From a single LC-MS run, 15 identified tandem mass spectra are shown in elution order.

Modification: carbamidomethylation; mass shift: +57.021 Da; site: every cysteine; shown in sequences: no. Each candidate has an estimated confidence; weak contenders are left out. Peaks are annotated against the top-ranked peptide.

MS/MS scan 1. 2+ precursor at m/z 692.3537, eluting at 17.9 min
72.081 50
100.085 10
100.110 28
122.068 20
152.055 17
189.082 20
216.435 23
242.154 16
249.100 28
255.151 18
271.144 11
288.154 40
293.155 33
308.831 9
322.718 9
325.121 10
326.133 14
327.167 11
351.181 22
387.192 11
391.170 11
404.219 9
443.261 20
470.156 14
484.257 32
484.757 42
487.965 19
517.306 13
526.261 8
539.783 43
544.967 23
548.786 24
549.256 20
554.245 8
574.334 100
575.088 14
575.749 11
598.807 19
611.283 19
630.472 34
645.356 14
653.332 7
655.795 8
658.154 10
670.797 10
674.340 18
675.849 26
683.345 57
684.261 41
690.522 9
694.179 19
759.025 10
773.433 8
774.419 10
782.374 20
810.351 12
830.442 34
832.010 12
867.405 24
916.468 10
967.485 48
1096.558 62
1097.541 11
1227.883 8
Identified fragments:
mz,ion
404.219,y_4
517.306,y_5 +I
574.334,y_6 +G
645.356,y_7 +A
773.433,y_8 +Q
830.442,y_9 +G
484.257,y_10^2 +H
1096.558,y_11 +E
548.786,y_11^2
288.154,b_3 +TSV
611.283,b_6 +EHG
867.405,b_9 +QAG
387.192,y_4-17
539.783,y_11-18^2
683.345,p-18^2
72.081,Imm-V
Interpretation: TSVEHGQAGIGATR
Probability correct: 0.99
Lower-ranked matches: nothing close
Neutral mass: 1382.693 Da

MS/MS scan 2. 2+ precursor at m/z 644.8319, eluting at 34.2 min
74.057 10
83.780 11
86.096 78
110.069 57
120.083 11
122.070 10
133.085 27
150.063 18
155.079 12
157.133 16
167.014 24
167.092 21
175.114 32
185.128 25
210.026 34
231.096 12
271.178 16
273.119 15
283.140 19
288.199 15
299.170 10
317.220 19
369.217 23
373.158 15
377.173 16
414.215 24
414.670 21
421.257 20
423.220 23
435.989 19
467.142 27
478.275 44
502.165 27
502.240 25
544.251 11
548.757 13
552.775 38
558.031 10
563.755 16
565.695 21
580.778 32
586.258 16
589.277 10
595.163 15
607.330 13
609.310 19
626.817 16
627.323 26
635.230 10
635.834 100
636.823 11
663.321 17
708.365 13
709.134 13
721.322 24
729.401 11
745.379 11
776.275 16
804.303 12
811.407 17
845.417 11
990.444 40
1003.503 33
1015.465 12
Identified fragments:
mz,ion
421.257,y_3 +FVR
478.275,y_4 +G
607.330,y_5 +E
708.365,y_6 +T
845.417,y_7 +H
423.220,y_7^2
1003.503,y_9 +TG
552.775,y_10^2 +T
609.310,y_11^2 +L
185.128,b_2 +AL
811.407,b_8
1015.465,b_10 +GF
414.215,y_7-18^2
369.217,b_4-18
157.133,a_2
635.834,p-18^2
231.096,TE internal
86.096,Imm-L/I
110.069,Imm-H
120.083,Imm-F
Interpretation: ALTTGHTEGFVR
Probability correct: 0.90
Lower-ranked matches: nothing close
Neutral mass: 1287.649 Da

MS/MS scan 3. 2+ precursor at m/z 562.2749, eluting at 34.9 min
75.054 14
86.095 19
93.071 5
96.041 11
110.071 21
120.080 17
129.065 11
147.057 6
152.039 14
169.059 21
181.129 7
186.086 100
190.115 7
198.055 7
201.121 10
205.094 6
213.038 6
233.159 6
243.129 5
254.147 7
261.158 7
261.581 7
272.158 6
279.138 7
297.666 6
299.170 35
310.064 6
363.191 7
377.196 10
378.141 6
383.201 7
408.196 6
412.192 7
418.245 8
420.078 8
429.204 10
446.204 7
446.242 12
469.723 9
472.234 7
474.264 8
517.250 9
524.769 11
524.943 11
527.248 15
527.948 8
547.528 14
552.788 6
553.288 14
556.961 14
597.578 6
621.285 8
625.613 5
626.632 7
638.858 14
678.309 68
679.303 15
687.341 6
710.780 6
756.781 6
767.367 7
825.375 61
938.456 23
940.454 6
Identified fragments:
mz,ion
621.285,y_5
678.309,y_6 +G
825.375,y_7 +F
938.456,y_8 +L
186.086,b_2 +GQ
299.170,b_3 +L
446.242,b_4 +F
169.059,b_2-17
418.245,a_4
86.095,Imm-L/I
120.080,Imm-F
Interpretation: GQLFGETSER
Probability correct: 0.90
Lower-ranked matches: nothing close
Neutral mass: 1122.535 Da

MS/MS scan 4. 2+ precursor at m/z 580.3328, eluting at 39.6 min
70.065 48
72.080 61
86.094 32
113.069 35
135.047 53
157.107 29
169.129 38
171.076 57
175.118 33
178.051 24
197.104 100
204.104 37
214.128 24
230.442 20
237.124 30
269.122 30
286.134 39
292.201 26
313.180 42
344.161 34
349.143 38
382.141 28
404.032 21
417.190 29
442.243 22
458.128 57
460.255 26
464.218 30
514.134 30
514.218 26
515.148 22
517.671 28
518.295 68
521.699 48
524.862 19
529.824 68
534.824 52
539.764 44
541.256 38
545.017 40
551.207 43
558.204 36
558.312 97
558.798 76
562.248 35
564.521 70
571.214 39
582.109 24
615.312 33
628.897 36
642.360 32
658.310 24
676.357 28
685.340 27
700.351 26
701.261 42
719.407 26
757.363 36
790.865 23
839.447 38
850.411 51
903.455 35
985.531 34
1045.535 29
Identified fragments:
mz,ion
175.118,y_1 +R
518.295,y_4 +LTE
214.128,b_2 +GR
442.243,b_4 +VE
642.360,b_6 +LS
985.531,b_9 +LTE
157.107,y_1-18
197.104,b_2-17
839.447,b_8-17
72.080,Imm-V
86.094,Imm-L/I
Interpretation: GRVELSLTER
Probability correct: 0.90
Lower-ranked matches: nothing close
Neutral mass: 1158.651 Da

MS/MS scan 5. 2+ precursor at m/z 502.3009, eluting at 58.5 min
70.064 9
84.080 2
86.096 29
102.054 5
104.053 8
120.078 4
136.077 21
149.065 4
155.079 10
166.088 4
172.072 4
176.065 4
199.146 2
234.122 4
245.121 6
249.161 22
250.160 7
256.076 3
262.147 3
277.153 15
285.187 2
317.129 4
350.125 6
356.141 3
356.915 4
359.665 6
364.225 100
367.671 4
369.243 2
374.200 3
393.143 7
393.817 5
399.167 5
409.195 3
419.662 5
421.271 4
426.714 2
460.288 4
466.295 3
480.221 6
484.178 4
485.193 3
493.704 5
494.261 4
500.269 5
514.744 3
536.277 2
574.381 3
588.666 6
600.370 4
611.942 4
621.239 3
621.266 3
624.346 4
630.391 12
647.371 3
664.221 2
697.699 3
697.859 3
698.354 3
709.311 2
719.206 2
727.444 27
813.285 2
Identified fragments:
mz,ion
262.147,y_2 +SR
460.288,y_4 +VV
630.391,y_6 +GL
727.444,y_7 +P
364.225,y_7^2
277.153,b_2 +YL
245.121,y_2-17
249.161,a_2
155.079,PG internal
70.064,Imm-P
86.096,Imm-L/I
136.077,Imm-Y
Interpretation: YLPGLVVSR
Probability correct: 0.98
Lower-ranked matches: nothing close
Neutral mass: 1002.587 Da

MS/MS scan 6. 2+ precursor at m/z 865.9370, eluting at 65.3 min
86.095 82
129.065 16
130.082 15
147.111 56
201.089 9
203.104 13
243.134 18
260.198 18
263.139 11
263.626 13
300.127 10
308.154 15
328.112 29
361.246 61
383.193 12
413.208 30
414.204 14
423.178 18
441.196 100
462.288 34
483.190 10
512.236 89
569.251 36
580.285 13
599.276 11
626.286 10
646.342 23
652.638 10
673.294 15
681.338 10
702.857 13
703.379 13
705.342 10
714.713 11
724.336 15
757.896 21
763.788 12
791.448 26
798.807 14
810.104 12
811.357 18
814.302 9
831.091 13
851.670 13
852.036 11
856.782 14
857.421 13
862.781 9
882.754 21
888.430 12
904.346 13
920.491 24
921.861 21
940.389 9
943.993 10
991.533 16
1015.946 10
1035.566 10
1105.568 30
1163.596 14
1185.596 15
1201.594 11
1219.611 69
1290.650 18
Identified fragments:
mz,ion
147.111,y_1 +K
260.198,y_2 +L
361.246,y_3 +T
462.288,y_4 +T
791.448,y_7 +ESL
920.491,y_8 +E
991.533,y_9 +A
1105.568,y_10 +N
1219.611,y_12 +GG
1290.650,y_13 +A
328.112,b_3 +(-17.03)-QSE
441.196,b_4 +L
512.236,b_5 +A
569.251,b_6 +G
626.286,b_7 +G
811.357,b_9 +NA
940.389,b_10 +E
1201.594,y_12-18
757.896,y_15-18^2
857.421,p-17^2
129.065,AG internal
243.134,EL internal
300.127,AGGN internal
86.095,Imm-L/I
Interpretation: (-17.03)-QSELAGGNAEESLTTLK
Probability correct: 0.90
Lower-ranked matches: nothing close
Neutral mass: 1729.859 Da

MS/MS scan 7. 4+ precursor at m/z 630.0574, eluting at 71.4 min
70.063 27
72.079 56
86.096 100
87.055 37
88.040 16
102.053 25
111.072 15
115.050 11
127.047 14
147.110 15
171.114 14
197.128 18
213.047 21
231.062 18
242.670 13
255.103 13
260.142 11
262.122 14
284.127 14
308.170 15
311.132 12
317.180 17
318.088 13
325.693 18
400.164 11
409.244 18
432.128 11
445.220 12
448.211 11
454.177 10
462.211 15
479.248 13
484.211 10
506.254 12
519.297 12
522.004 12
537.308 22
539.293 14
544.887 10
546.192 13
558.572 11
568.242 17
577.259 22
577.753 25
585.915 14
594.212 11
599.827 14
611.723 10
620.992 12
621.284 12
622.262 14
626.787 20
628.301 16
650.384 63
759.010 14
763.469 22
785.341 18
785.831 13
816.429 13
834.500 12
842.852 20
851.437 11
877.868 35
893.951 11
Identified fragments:
mz,ion
409.244,y_3 +VYK
537.308,y_4 +Q
650.384,y_5 +L
325.693,y_5^2
763.469,y_6 +L
834.500,y_7 +A
171.114,b_2 +VA
308.170,b_3 +H
462.211,b_7^2
577.259,b_9^2 +TE
626.787,b_10^2 +V
785.341,b_13^2 +SDD
877.868,b_15^2 +NA
317.180,y_5-17^2
568.242,b_9-18^2
231.062,DD internal
72.079,Imm-V
86.096,Imm-L/I
87.055,Imm-N
88.040,Imm-D
Interpretation: VAHHYWETEVSDDNALLQVYK
Probability correct: 0.99
Lower-ranked matches: nothing close
Neutral mass: 2516.200 Da

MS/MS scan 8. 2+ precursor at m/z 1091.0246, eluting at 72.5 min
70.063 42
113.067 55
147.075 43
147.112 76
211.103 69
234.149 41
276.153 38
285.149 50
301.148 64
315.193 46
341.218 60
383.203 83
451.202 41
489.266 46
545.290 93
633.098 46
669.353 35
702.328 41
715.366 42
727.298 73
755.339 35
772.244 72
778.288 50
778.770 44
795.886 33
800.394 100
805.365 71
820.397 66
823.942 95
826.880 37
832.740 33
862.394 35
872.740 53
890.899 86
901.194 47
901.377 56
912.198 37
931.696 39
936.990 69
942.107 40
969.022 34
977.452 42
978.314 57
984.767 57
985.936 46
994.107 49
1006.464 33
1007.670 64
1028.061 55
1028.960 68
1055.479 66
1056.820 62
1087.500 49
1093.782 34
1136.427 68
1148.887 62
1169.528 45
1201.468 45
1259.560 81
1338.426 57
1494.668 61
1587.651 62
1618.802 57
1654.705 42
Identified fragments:
mz,ion
147.112,y_1 +K
276.153,y_2 +E
977.452,y_16^2
341.218,b_3 +VQL
Interpretation: VQLWCTIGAEDEREAFEK
Probability correct: 0.90
Lower-ranked matches: nothing close
Neutral mass: 2180.035 Da

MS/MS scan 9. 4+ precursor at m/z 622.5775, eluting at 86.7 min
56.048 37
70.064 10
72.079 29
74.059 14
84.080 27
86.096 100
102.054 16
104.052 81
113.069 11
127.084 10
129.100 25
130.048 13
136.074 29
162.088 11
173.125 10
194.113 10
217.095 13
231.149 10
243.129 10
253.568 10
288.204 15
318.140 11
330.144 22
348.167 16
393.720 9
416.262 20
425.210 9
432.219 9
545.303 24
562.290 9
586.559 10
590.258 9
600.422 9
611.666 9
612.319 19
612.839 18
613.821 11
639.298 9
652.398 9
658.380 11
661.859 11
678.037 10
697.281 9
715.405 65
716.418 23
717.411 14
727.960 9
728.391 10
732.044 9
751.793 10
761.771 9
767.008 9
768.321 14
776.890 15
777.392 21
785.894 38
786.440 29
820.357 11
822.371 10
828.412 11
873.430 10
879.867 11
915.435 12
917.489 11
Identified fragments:
mz,ion
288.204,y_2 +LR
416.262,y_3 +Q
545.303,y_4 +E
658.380,y_5 +L
715.405,y_6 +G
786.440,y_7 +A
393.720,y_7^2
917.489,y_8 +M
612.319,b_11^2
785.894,b_14^2 +PYS
915.435,b_17^2 +MAG
776.890,b_14-18^2
777.392,b_14-17^2
70.064,Imm-P
72.079,Imm-V
84.080,Imm-K-17
86.096,Imm-L/I
102.054,Imm-E
104.052,Imm-M
136.074,Imm-Y
Interpretation: KFPEISGIHDVPYSMAGLEQLR
Probability correct: 0.90
Lower-ranked matches: nothing close
Neutral mass: 2486.281 Da

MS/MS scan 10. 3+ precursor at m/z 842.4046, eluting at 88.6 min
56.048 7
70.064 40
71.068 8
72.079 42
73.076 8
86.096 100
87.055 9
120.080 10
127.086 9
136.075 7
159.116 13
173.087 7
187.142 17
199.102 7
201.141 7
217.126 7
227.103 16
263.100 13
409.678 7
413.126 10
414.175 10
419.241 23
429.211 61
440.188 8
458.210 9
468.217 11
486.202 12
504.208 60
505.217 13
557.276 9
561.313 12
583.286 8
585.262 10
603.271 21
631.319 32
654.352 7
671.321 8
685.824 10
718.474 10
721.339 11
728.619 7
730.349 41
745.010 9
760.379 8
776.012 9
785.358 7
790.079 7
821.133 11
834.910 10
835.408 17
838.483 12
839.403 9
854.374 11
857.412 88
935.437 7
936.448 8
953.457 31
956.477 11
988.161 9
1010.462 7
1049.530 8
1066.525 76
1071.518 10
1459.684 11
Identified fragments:
mz,ion
419.241,y_3 +PFR
631.319,y_5 +PD
857.412,y_7 +PE
429.211,y_7^2
956.477,y_8 +V
1071.518,y_9 +D
1459.684,y_13
730.349,y_13^2
414.175,b_3 +EFH
854.374,b_8
953.457,b_9 +V
1066.525,b_10 +I
785.358,b_15^2
834.910,b_16^2 +V
839.403,y_7-18
721.339,y_13-18^2
935.437,b_9-18
468.217,b_9-18^2
227.103,PE internal
263.100,FD internal
504.208,PGSFD internal
70.064,Imm-P
72.079,Imm-V
86.096,Imm-L/I
120.080,Imm-F
71.068,Imm-P isotope
835.408,b_16^2 isotope
Interpretation: EFHPQGASVIPGSFDVPEPDPFR
Probability correct: 0.90
Lower-ranked matches: nothing close
Neutral mass: 2524.192 Da

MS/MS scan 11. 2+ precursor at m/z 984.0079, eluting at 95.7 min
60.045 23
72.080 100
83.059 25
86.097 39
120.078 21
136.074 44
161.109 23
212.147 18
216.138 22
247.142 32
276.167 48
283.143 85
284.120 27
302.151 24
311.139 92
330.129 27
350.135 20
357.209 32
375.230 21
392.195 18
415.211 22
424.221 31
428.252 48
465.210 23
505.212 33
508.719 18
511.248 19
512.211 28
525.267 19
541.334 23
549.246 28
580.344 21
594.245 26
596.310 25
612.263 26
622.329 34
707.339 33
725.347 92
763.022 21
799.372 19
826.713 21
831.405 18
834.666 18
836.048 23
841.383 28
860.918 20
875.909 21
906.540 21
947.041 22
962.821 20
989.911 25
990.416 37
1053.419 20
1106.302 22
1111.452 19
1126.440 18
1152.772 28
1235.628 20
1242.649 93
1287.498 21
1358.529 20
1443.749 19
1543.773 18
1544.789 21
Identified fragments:
mz,ion
1242.649,y_11
1543.773,y_14 +TAE
311.139,b_2 +FY
424.221,b_3 +I
525.267,b_4 +T
596.310,b_5 +A
725.347,b_6 +E
357.209,y_3-18
707.339,b_6-18
283.143,a_2
330.129,VDD internal
60.045,Imm-S
72.080,Imm-V
86.097,Imm-L/I
136.074,Imm-Y
1544.789,y_14 isotope
Interpretation: FYITAEPLSQDIVDDIK
Probability correct: 0.90
Lower-ranked matches: nothing close
Neutral mass: 1966.001 Da

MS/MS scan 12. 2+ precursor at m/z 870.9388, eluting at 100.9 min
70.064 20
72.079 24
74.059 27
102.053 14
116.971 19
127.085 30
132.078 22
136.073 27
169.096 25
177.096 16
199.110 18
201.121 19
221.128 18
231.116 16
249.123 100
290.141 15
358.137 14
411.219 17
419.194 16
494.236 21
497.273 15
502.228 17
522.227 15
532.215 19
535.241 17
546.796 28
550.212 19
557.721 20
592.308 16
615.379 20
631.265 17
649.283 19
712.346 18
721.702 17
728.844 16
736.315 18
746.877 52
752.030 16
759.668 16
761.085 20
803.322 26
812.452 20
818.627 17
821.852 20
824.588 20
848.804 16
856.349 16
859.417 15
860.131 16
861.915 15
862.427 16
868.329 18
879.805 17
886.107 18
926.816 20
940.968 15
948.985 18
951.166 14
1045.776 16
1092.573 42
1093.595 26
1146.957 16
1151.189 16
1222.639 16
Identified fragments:
mz,ion
290.141,y_2 +DR
494.236,y_4 +GF
712.346,y_6 +FA
1092.573,y_10
546.796,y_10^2
746.877,y_14^2
249.123,b_2 +TF
649.283,b_6
859.417,b_8 +PI
231.116,b_2-18
502.228,b_5-18
631.265,b_6-18
74.059,a_1
221.128,a_2
861.915,p-18^2
862.427,p-17^2
419.194,FVGD internal
70.064,Imm-P
72.079,Imm-V
Interpretation: TFVGDEPIGLFAGFDR
Probability correct: 0.90
Lower-ranked matches: nothing close
Neutral mass: 1739.863 Da

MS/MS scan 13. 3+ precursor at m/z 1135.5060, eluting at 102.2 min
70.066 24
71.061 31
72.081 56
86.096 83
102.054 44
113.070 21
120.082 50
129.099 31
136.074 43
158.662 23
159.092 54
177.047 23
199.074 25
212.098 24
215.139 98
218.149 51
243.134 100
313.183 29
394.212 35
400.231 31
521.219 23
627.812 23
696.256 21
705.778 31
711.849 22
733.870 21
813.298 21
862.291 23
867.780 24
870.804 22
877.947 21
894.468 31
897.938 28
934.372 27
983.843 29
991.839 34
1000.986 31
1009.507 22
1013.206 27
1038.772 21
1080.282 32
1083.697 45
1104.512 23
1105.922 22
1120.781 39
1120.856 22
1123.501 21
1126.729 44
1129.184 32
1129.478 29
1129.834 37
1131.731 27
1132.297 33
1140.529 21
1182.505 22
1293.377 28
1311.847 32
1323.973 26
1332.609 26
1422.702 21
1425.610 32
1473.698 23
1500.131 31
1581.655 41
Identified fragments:
mz,ion
218.149,y_2 +AK
894.468,y_7
1009.507,y_8 +D
1422.702,y_11 +LNW
711.849,y_11^2
1500.131,y_24^2
1581.655,y_25^2 +Y
243.134,b_2 +IE
521.219,b_4 +YD
705.778,b_11^2
934.372,b_15^2
215.139,a_2
1129.478,p-18^3
72.081,Imm-V
86.096,Imm-L/I
102.054,Imm-E
120.082,Imm-F
136.074,Imm-Y
159.092,Imm-W
Interpretation: IEYDEDEDTYHVNEDDLNWDEFWTIAK
Probability correct: 0.90
Lower-ranked matches: nothing close
Neutral mass: 3403.496 Da

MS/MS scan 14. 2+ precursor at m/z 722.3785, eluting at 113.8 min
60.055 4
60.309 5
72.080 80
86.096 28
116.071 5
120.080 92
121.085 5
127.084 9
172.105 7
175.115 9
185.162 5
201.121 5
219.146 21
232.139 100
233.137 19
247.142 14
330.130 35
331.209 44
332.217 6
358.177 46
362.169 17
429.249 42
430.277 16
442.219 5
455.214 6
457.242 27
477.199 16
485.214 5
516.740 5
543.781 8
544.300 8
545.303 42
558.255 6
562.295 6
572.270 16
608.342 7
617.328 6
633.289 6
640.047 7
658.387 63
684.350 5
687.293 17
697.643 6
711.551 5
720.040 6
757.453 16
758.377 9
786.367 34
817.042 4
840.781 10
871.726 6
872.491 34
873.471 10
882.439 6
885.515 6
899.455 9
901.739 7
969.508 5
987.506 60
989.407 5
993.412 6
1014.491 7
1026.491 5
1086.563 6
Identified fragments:
mz,ion
232.139,y_2 +GR
331.209,y_3 +V
430.277,y_4 +V
545.303,y_5 +D
658.387,y_6 +L
757.453,y_7 +V
872.491,y_8 +D
987.506,y_9 +D
1086.563,y_10 +V
617.328,y_11^2 +F
358.177,b_3 +(-17.03)-QVF
457.242,b_4 +V
572.270,b_5 +D
687.293,b_6 +D
786.367,b_7 +V
899.455,b_8 +L
1014.491,b_9 +D
969.508,y_9-18
882.439,b_8-17
429.249,a_4
247.142,VF internal
330.130,VDD internal
362.169,FVD internal
477.199,FVDD internal
72.080,Imm-V
86.096,Imm-L/I
120.080,Imm-F
121.085,Imm-F isotope
Interpretation: (-17.03)-QVFVDDVLDVVGR
Probability correct: 0.99
Lower-ranked matches: nothing close
Neutral mass: 1442.742 Da

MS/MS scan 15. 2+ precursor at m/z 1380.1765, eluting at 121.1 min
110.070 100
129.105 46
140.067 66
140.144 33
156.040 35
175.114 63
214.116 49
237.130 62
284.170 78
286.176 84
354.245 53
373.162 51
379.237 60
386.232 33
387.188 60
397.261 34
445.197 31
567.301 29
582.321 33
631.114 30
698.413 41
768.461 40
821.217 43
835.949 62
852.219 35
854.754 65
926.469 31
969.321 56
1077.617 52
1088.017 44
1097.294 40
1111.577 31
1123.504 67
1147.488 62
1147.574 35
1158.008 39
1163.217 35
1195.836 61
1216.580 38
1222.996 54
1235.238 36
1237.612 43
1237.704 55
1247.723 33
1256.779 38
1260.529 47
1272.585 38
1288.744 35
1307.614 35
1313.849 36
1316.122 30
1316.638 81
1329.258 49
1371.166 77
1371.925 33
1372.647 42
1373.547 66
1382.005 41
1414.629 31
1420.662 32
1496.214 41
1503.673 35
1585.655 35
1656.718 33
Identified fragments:
mz,ion
284.170,y_2 +HK
397.261,y_3 +L
1420.662,y_12
1088.017,y_18^2
1237.612,y_21^2 +LAD
286.176,b_3 +VVS
698.413,b_7
1111.577,b_10 +FEH
1216.580,y_10-18
1272.585,y_22-17^2
1371.166,p-18^2
387.188,SLAD internal
110.070,Imm-H
Interpretation: VVSLADIFEHVEGEEFGDFIELHK
Probability correct: 0.90
Lower-ranked matches: nothing close
Neutral mass: 2758.338 Da

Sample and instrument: The sample under study is from Haloferax mediterranei ATCC 33500. Conditions of this sample: strain: R-4 (ATCC 33500); material: membrane fraction (detergent micelles); genotype: wild type; treatment: anaerobic with 50 mM nitrate (denitrifying); time: 6 days anaerobic incubation; medium: 20% salt water with 0.5% yeast extract; extract: Triton X-100 solubilised membrane proteins; method: reversed-phase peptide LC, positive ESI QTOF, Auto MS/MS. Protein cleavage by trypsin. Peptide fragmentation: CID.